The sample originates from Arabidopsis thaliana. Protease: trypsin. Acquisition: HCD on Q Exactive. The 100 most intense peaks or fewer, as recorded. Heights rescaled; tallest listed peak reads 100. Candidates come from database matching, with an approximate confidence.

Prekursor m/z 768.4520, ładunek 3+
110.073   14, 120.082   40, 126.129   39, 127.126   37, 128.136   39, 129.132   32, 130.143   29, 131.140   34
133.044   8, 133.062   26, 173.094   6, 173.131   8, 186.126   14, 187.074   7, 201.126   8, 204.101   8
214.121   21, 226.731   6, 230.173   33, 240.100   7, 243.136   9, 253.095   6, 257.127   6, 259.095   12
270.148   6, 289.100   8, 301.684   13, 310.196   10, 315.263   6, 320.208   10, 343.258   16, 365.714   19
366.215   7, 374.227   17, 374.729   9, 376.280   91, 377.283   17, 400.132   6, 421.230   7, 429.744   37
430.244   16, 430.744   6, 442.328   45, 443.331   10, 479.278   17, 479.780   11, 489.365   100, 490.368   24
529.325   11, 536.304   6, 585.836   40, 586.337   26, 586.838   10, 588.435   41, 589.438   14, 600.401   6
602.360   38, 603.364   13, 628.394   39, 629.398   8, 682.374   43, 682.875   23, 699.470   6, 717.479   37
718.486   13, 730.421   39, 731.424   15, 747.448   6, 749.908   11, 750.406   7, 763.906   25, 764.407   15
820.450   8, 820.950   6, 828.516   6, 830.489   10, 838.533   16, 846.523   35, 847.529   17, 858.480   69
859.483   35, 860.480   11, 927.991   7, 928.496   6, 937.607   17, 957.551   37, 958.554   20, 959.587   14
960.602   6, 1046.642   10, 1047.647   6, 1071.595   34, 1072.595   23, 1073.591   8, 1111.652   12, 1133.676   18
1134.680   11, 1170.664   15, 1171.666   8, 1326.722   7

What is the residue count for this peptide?
16 residues.

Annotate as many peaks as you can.
- y(1) +K[+229.1629], 376.280
- y(2) +I, 489.365
- y(3) +V, 588.435
- y(4) +E, 717.479
- y(5) +E, 846.523
- y(7) +SL, 1046.642
- y(8) +S, 1133.676
- b(1) +[+229.1629]-I, 343.258
- b(2) +V, 442.328
- b(3) +C[+57.0215], 602.360
- b(4) +Q, 730.421
- b(5) +Q, 858.480
- b(6) +V, 957.551
- b(7) +N, 1071.595
- b(8) +V, 1170.664
- y(4)-H2O, 699.470
- y(5)-H2O, 828.516
- b(10)-H2O, 1326.722
- a(1), 315.263
- a(5), 830.489
- internal-SL-CO, 173.131
- internal-VN-CO, 186.126
- internal-SL, 201.126
- internal-VN, 214.121
- internal-LE, 243.136
- internal-QQ, 257.127
- internal-EE, 259.095
- internal-C[+57.0215]Q, 289.100
- C(cam) immonium, 133.044
- intact tag, 230.173
- tag reporter, 126.129
- tag reporter, 127.126
- tag reporter, 128.136
- tag reporter, 129.132
- tag reporter, 130.143
- tag reporter, 131.140
- y(1) iso1, 377.283
- b(2) iso1, 443.331
- y(2) iso1, 490.368
- y(3) iso1, 589.438
- b(3) iso1, 603.364
- y(4) iso1, 718.486
- b(4) iso1, 731.424
- y(5) iso1, 847.529
- b(5) iso1, 859.483
- b(5) iso2, 860.480
- b(6) iso1, 958.554
- y(7) iso1, 1047.647
- b(7) iso1, 1072.595
- b(7) iso2, 1073.591
- y(8) iso1, 1134.680
- b(8) iso1, 1171.666

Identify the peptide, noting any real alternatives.
[+229.1629]-IVC[+57.0215]QQVNVSSLEEVIK[+229.1629]
Certainty: firm, 99%

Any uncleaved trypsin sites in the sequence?
None.

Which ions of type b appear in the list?
b1, b2, b3, b4, b5, b6, b7 and b8.

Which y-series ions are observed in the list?
y1, y2, y3, y4, y5, y7 and y8.